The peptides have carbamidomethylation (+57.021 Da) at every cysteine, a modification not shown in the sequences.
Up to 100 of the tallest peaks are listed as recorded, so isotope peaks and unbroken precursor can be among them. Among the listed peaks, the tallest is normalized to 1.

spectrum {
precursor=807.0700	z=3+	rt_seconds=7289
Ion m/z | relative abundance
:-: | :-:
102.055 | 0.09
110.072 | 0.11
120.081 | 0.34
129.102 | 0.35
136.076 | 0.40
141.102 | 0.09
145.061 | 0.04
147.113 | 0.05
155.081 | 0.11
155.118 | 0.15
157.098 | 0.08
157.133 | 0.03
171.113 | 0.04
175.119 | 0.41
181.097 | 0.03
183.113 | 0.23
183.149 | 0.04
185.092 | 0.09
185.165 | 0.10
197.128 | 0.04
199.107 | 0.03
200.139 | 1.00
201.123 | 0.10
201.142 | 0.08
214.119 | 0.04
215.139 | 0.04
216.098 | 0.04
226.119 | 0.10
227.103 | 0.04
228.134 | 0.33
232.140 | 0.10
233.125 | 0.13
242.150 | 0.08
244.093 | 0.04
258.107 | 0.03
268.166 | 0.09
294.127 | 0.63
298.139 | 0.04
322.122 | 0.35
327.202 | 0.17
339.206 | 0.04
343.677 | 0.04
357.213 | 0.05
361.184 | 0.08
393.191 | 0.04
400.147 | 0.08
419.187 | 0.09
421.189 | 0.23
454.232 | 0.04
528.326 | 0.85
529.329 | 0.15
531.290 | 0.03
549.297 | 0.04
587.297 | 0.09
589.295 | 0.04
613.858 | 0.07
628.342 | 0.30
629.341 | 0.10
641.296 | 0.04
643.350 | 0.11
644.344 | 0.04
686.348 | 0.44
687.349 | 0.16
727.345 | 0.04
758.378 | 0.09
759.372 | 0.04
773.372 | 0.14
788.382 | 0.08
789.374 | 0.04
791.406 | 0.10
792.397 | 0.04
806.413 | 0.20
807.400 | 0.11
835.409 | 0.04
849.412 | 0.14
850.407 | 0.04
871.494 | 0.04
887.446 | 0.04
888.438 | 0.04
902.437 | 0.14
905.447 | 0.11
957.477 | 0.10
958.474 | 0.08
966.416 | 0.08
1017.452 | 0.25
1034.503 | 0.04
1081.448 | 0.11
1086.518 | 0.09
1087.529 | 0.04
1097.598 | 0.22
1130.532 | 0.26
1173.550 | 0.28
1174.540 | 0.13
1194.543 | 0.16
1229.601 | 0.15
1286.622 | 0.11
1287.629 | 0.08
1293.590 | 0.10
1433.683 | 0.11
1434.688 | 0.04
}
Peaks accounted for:
175.119,y1+
528.326,y4+
643.350,y5+
758.378,y6+
957.477,y8+
1086.518,y9+
1173.550,y10+
1286.622,y11+
228.134,b2+
327.202,b3+
454.232,b5-NH3+
200.139,a2+
357.213,internal-LVGS
102.055,E immonium
120.081,F immonium
201.142,a2+ 13C
529.329,y4+ 13C
958.474,y8+ 13C
1087.529,y9+ 13C
1287.629,y11+ 13C
Leading candidate: NLVGSGSEIQFLSEAQDDPQKR at M+1 [90%]
Share of listed intensity explained: 34%; Backbone bonds with an ion: 10 of 21; Observed mass: 2418.188 Da (M+1 peak)

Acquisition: The sample was taken from Homo sapiens. Peptides were generated by digestion with trypsin. Spectra were acquired by HCD fragmentation.